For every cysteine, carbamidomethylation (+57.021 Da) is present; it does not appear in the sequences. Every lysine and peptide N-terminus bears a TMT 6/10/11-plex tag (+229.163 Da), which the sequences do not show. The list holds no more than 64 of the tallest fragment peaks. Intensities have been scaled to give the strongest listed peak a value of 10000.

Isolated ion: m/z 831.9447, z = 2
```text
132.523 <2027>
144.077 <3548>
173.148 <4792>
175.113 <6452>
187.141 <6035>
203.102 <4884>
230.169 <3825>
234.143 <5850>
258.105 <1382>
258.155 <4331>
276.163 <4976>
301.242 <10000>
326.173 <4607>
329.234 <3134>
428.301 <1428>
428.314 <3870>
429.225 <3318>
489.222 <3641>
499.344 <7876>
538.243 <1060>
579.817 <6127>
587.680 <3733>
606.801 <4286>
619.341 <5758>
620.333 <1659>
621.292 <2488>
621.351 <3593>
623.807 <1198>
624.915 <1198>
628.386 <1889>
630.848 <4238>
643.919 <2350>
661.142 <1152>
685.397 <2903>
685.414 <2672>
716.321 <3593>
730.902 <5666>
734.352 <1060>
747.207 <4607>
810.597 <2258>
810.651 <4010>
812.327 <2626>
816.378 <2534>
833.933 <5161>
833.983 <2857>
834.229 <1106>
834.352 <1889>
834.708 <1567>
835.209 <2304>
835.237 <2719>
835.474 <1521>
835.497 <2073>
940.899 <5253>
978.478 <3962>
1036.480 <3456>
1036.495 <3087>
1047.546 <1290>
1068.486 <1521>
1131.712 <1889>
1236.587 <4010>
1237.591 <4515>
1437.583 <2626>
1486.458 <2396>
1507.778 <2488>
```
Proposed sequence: VVAEGFPDLTETR (0.99)
Chemical formula: C71[13C]4H120N17[15N]O24
Calculated monoisotopic mass: 1661.8827 Da
Intensity explained: 26%
Bond coverage: 8 of 12
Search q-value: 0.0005
Observed mass: 1661.875 Da
Order taken from the database: F6-P7, L9-E11, T12-R13
Fragment matches: intact tag 230.169; int AEG 258.105; y2-H2O 258.155; y2 276.163; a1 301.242; b1 329.234; b2 428.301; y4-NH3 489.222; b3 499.344; y5 619.341; b4 628.386; b5 685.414; y6 734.352; y8 978.478

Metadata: Conditions of this sample: organism: Haematococcus pluvialis; material: extracellular vesicles from culture medium; treatment: high light (350 µmol/m2/s) and sodium acetate (45 mM) stress; extract: exosome protein extraction kit, tryptic peptides; method: TMT labelling, HPLC fractionation, LC-MS/MS. Digest: trypsin.